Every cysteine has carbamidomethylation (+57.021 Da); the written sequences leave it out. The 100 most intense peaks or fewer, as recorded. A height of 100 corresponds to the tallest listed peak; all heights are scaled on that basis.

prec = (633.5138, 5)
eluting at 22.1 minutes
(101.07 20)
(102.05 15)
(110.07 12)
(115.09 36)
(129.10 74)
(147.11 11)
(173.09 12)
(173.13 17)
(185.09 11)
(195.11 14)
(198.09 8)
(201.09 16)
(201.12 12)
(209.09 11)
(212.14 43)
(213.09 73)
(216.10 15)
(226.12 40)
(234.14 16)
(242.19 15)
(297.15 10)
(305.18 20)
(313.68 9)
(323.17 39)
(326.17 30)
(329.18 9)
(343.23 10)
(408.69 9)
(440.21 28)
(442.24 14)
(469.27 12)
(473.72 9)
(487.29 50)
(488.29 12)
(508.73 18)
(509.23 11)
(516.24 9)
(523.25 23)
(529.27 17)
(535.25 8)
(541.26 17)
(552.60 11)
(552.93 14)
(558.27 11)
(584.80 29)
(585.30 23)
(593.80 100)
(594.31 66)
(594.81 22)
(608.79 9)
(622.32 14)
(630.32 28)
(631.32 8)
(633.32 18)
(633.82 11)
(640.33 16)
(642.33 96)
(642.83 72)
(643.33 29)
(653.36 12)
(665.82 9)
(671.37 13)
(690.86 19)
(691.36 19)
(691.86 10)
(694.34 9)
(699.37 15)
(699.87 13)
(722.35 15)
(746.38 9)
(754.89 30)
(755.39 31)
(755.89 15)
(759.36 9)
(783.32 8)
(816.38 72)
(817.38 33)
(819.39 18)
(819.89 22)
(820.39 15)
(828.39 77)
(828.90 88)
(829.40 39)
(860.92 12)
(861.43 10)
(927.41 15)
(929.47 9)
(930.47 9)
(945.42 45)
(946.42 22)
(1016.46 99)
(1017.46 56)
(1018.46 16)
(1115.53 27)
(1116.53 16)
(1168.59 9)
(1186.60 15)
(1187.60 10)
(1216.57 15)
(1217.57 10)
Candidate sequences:
  KLTSGPSSGNKEPPQPDLNTVAEGETSHASK [99%]
Monoisotopic mass: 3162.5429 Da | Backbone bonds with an ion: 23 of 30 | Organism: Equus caballus | Neutral mass: 3162.533 Da
Fragment annotation:
101.07 imm(Q)
102.05 imm(E)
110.07 imm(H)
129.10 y1-H2O
147.11 y1
173.09 internal-AE-CO
173.13 internal-TV-CO
185.09 internal-PS
195.11 internal-PP
198.09 internal-NT-H2O
201.09 internal-AE
201.12 internal-TV
213.09 internal-PD
216.10 internal-NT
226.12 internal-PQ
234.14 y2
242.19 b2
305.18 y3
323.17 internal-PPQ
326.17 internal-PDL
329.18 internal-LNT
343.23 b3
408.69 y8^2+
440.21 internal-PDLN
442.24 y4
469.27 b5-H2O
487.29 b5
488.29 b5 iso1
508.73 y10^2+
509.23 y10^2+ iso1
529.27 y5
535.25 internal-PPQPD
541.26 internal-PDLNT
552.60 y16^3+
552.93 y16^3+ iso1
558.27 y11^2+
584.80 b12-H2O^2+
585.30 b12-H2O^2+ iso1
593.80 b12^2+
594.31 b12^2+ iso1
594.81 b12^2+ iso2
608.79 y12^2+
630.32 y6
631.32 y6 iso1
640.33 internal-PDLNTV
642.33 b13^2+
642.83 b13^2+ iso1
643.33 b13^2+ iso2
653.36 b7-H2O
665.82 y13^2+
671.37 b7
690.86 b14^2+
691.36 b14^2+ iso1
691.86 b14^2+ iso2
722.35 y14^2+
754.89 b15^2+
755.39 b15^2+ iso1
755.89 b15^2+ iso2
759.36 y7
816.38 y8
817.38 y8 iso1
819.39 y16-H2O^2+
819.89 y16-NH3^2+
820.39 y16-NH3^2+ iso1
828.39 y16^2+
828.90 y16^2+ iso1
829.40 y16^2+ iso2
860.92 b17^2+
861.43 b17^2+ iso1
927.41 y9-H2O
929.47 b10
930.47 b10 iso1
945.42 y9
946.42 y9 iso1
1016.46 y10
1017.46 y10 iso1
1018.46 y10 iso2
1115.53 y11
1116.53 y11 iso1
1168.59 b12-H2O
1186.60 b12
1187.60 b12 iso1
1216.57 y12
1217.57 y12 iso1

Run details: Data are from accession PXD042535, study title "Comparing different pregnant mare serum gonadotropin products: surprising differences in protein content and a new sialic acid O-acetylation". Material from Equus caballus was analysed. Proteolysis: trypsin. Acquired on Q Exactive.